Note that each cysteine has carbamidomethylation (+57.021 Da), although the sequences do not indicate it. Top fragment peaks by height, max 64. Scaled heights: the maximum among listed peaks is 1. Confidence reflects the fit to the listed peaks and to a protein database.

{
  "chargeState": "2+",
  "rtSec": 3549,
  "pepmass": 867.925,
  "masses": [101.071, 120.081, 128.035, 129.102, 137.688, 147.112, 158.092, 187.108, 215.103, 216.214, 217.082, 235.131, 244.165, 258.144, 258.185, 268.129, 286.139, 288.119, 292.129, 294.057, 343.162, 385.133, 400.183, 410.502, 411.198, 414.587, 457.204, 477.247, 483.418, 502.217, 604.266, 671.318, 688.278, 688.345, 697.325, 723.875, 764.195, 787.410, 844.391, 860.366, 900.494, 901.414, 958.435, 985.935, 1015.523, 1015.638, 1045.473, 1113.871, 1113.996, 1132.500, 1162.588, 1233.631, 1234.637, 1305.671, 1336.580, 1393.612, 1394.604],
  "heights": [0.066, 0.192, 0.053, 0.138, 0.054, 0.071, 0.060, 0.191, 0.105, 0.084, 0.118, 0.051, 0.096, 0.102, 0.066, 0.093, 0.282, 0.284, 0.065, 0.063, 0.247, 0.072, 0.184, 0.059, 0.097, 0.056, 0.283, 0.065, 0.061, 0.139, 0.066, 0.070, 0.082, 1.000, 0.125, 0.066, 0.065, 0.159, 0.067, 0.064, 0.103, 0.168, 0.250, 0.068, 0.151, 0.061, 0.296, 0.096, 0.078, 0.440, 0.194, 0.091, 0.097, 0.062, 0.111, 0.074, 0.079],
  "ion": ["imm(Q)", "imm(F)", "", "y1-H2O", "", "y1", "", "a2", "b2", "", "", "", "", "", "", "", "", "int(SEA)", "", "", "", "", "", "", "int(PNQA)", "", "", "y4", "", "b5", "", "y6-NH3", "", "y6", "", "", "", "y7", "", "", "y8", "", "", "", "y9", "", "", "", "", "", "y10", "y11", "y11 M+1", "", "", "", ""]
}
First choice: DVSEAAFDLVPNQAMK
Conf.: confident
Modifications: none
Elemental formula: C75H119N19O26S
Theoretical neutral mass: 1733.8294 Da
Matched intensity: 42%
Cleavages seen: 9 of 15
From protein: Putative acyl-[acyl-carrier-protein] desaturase DesA1 (desA1, P9WNZ7)
Protein positions: 206-221
Species: Mycobacterium tuberculosis
Residues whose order the peaks leave open: D1-V2, S3-A5, P11-N12, Q13-M15

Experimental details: The study's record names Homo sapiens and Mycobacterium tuberculosis H37Rv. Sample details: material: exhaled breath condensate; extract: total protein, trypsin digest. Proteins were cut into peptides with trypsin. Mass spectrometer: Q Exactive HF-X.